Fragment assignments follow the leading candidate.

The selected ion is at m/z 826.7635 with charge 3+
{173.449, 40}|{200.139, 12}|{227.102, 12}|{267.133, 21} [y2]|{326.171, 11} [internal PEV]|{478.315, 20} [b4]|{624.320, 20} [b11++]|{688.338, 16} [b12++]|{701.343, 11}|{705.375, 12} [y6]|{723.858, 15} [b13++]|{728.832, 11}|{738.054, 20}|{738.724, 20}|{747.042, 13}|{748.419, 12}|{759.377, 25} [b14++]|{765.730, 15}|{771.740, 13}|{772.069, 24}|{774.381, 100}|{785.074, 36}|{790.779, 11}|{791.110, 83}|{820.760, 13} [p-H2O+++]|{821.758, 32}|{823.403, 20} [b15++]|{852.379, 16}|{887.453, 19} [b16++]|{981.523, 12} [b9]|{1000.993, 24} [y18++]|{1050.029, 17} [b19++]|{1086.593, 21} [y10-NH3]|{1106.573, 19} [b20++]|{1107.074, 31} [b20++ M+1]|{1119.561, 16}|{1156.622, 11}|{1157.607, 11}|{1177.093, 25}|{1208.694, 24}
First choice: KLHVYAGPDHEQAAQKPEVLTF
Match confidence: 0.90
PTMs: none | Calculated mass: 2477.2703 Da | Error: -0.7 ppm | Intensity explained: 36% | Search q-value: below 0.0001 | Observed mass: 2477.269 Da | Residues the ladder does not order: K1-V4, Y5-D9, H10-E11, P17-V19, T21-F22

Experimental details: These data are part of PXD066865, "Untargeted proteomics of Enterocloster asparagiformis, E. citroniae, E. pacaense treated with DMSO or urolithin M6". Sample details: material: cell lysate; treatment: vehicle (DMSO); time: 4 h. Protease for the digest: trypsin. The data come from Orbitrap Fusion.